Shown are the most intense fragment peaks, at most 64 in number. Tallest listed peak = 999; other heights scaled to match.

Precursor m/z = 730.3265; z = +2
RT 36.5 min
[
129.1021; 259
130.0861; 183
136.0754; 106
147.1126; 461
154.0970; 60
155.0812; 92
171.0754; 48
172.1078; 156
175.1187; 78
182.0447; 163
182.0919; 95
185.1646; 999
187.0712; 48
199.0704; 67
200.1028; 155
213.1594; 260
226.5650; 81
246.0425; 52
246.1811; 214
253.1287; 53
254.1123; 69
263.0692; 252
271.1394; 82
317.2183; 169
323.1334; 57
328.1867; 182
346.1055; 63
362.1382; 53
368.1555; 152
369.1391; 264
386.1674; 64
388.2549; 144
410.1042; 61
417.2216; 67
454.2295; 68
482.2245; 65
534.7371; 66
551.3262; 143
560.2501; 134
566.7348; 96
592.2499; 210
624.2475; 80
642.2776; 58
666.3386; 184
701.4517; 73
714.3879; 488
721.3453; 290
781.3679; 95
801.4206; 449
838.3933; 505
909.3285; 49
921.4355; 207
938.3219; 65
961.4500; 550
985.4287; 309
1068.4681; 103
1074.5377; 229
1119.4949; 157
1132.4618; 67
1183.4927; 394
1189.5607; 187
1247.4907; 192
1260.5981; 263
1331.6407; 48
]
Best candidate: LVDM[+15.9949]M[+15.9949]GDDYAAVK 99%
Calculated monoisotopic mass: 1458.6371 Da; Matched intensity: 51%; Bond coverage: 11 of 12; Protein: Flavin-dependent thymidylate synthase (thyX, H9UE68); Order taken from the database: L1-V2
Annotation: 185.1646 [a2] | 838.3933 [y8] | 147.1126 [y1] | 1183.4927 [y11-CH4SO] | 985.4287 [y9] | 213.1594 [b2] | 129.1021 [y1-H2O] | 246.1811 [y2] | 592.2499 [y11-CH4SO^2] | 921.4355 [y9-CH4SO] | 1247.4907 [y11] | 666.3386 [y6] | 130.0861 [y1-NH3] | 328.1867 [b3] | 317.2183 [y3] | 388.2549 [y4] | 136.0754 [imm. Y] | 1068.4681 [y10-CH4SO] | 566.7348 [y10^2] | 781.3679 [y7] | 624.2475 [y11^2] | 1132.4618 [y10] | 534.7371 [y10-CH4SO^2] | 410.1042 [int. DM[+15.9949]M[+15.9949]] | 362.1382 [int. VDM[+15.9949]] | 909.3285 [b8]
Apparently also in the isolation window: QAADLC[+57.0215]SPSLNQR, 2+, precursor 730.35. Ions: 175.1187 [y1] | 200.1028 [b2] | 271.1394 [b3] | 386.1674 [b4] | 417.2216 [y3] | 714.3879 [y6] | 801.4206 [y7] | 961.4500 [y8] | 1074.5377 [y9] | 1189.5607 [y10] | 1260.5981 [y11] | 1331.6407 [y12]

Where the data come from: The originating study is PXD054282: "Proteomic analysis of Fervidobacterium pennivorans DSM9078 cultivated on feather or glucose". Sample organism: Fervidobacterium pennivorans DSM 9078. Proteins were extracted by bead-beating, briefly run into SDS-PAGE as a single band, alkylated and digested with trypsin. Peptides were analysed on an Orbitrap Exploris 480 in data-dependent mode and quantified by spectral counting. Experimental condition: strain: DSM 9078; genome: CP003260. Proteins were digested with trypsin. For these measurements the instrument was Orbitrap Exploris 480.